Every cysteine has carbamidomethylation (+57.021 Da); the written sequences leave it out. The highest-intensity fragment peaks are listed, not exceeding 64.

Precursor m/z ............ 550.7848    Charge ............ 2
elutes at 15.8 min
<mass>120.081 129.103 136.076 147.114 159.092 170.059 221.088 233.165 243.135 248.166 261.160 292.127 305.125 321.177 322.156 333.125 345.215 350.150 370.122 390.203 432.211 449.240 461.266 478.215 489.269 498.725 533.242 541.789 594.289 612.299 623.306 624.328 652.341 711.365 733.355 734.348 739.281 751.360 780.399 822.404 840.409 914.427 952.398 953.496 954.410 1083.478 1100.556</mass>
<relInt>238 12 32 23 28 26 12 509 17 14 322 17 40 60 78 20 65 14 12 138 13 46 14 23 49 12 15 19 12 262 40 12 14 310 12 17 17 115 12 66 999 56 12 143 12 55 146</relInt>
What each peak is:
  147.114 y1
  321.177 y3
  449.240 y4
  612.299 y5
  711.365 y6
  840.409 y7
  953.496 y8
  261.160 b2
  390.203 b3
  489.269 b4
  652.341 b5
  780.399 b6
  129.103 y1-H2O
  432.211 y4-NH3
  594.289 y5-H2O
  822.404 y7-H2O
  233.165 a2
  541.789 parent-H2O++
  1100.556 parent
  243.135 int(LE)
  292.127 int(YQ)
  120.081 imm(F)
  136.076 imm(Y)
Possible sequences:
- FLEVYQSSK (high, 99%)
Elemental formula: C51H77N11O16 | Calculated monoisotopic mass: 1099.5550 Da | Precursor error: +0.1 ppm | Share of listed intensity explained: 83% | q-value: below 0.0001 | Observed mass: 1099.555 Da

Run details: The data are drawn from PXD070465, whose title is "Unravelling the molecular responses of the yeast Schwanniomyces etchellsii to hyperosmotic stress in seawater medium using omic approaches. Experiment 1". Recorded for this sample: organism: Schwanniomyces etchellsii; strain: CECT 11406; material: yeast cells. Proteolysis was carried out with trypsin. Instrument for these spectra: TripleTOF 6600+.